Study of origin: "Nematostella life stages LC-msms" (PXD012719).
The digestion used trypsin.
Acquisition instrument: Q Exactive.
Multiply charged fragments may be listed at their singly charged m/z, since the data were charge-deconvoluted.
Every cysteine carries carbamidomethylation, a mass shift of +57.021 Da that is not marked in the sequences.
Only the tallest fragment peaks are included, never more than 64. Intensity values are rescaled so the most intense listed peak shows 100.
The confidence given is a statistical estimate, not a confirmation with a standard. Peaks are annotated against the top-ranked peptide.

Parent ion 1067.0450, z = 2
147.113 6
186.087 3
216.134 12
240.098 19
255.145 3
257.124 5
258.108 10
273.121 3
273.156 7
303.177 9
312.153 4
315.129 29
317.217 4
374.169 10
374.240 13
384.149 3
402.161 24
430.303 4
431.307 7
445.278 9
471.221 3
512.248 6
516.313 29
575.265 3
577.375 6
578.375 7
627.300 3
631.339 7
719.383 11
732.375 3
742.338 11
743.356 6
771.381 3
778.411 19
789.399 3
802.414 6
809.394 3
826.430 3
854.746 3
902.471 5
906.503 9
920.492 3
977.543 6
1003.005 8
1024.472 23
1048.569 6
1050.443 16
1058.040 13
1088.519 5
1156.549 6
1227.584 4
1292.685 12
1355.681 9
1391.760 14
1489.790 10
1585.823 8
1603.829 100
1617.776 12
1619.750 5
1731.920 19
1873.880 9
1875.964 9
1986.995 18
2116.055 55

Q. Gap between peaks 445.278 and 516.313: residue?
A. The residue matching the gap of 71.035 is alanine (A), residue mass 71.037.

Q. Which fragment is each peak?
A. y1 = 147.113, QG internal = 186.087, SK internal = 216.134, b2-H2O = 240.098, GSK-H2O internal = 255.145, AAN internal = 257.124, b2 = 258.108, QGS internal = 273.121, GSK internal = 273.156, PDV internal = 312.153, b3 = 315.129, a4 = 374.169, y3 = 374.240, b4-H2O = 384.149, b4 = 402.161, y4 = 445.278, b5-H2O = 512.248, y5 = 516.313, b6 = 627.300, y6 = 631.339, b7 = 742.338, b14-NH3²⁺ = 743.356, y7 = 778.411, y15²⁺ = 802.414, b15²⁺ = 809.394, y8 = 906.503, y9 = 977.543, p-H2O²⁺ = 1058.040, b11 = 1156.549, b12 = 1227.584, y12 = 1292.685, b13 = 1355.681, y13 = 1391.760, y15-H2O = 1585.823, y15 = 1603.829, b15 = 1617.776, y16 = 1731.920, b18 = 1873.880, y18 = 1875.964, b19 = 1986.995

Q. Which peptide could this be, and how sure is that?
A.
  (ac)-SQGSKPDVSEVAKFDAANLK 0.99

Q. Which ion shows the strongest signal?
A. What appears at m/z 1603.829 is y15, namely the last 15 residues (PDVSEVAKFDAANLK), charge 1+.

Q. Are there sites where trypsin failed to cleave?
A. missed=1; after K13.